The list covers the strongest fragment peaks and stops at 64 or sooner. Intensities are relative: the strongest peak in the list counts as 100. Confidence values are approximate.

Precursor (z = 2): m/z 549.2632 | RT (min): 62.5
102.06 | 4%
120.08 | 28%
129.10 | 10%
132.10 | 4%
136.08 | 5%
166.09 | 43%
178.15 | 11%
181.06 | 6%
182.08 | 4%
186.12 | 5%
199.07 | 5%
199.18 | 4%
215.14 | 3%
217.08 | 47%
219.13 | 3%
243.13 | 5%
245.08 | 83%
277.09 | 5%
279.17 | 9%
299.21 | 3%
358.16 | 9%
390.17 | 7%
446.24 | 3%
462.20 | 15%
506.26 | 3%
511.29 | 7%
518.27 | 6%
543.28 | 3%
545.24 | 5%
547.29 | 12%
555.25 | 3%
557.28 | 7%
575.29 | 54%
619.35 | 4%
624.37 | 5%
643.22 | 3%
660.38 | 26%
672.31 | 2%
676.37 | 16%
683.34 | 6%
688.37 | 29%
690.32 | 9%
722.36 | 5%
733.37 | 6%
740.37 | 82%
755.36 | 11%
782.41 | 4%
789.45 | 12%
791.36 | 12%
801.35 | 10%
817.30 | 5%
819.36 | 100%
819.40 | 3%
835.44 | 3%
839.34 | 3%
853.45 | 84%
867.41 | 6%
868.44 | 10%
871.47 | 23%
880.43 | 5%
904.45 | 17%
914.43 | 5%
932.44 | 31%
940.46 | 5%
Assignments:
| m/z | ion |
|---|---|
| 166.09 | y1 +F |
| 279.17 | y2 +L |
| 555.25 | y4 +M(+15.99)E |
| 683.34 | y5 +K |
| 740.37 | y6 +G |
| 853.45 | y7 +I |
| 245.08 | b2 +DE |
| 358.16 | b3 +I |
| 543.28 | b5 +GK |
| 690.32 | b6 +M(+15.99) |
| 819.36 | b7 +E |
| 932.44 | b8 +L |
| 619.35 | y5-CH4SO |
| 676.37 | y6-CH4SO |
| 722.36 | y6-H2O |
| 789.45 | y7-CH4SO |
| 835.44 | y7-H2O |
| 672.31 | b6-H2O |
| 755.36 | b7-CH4SO |
| 801.35 | b7-H2O |
| 868.44 | b8-CH4SO |
| 914.43 | b8-H2O |
| 217.08 | a2 |
| 791.36 | a7 |
| 904.45 | a8 |
| 186.12 | internal-GK |
| 215.14 | internal-EI-CO |
| 243.13 | internal-EI |
| 277.09 | internal-M(+15.99)E |
| 299.21 | internal-IGK |
| 390.17 | internal-M(+15.99)EL |
| 446.24 | internal-IGKM(+15.99) |
| 462.20 | internal-GKM(+15.99)E |
| 518.27 | internal-KM(+15.99)EL |
| 102.06 | immonium E |
| 120.08 | immonium F |
Sequences that fit:
* DEIGKM(+15.99)ELF, probability 99%
Matched intensity: 73% | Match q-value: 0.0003 | Protein match: Cancer-related nucleoside-triphosphatase (NTPCR, Q9BSD7) | Neutral mass: 1096.512 Da

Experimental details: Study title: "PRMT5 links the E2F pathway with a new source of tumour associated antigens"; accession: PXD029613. In terms of species, the sample is from Homo sapiens. Recorded for this sample: strain: HCT116; material: colon cancer cells. Which protease was used? None; the peptides were measured undigested. Acquired on Orbitrap Fusion Lumos.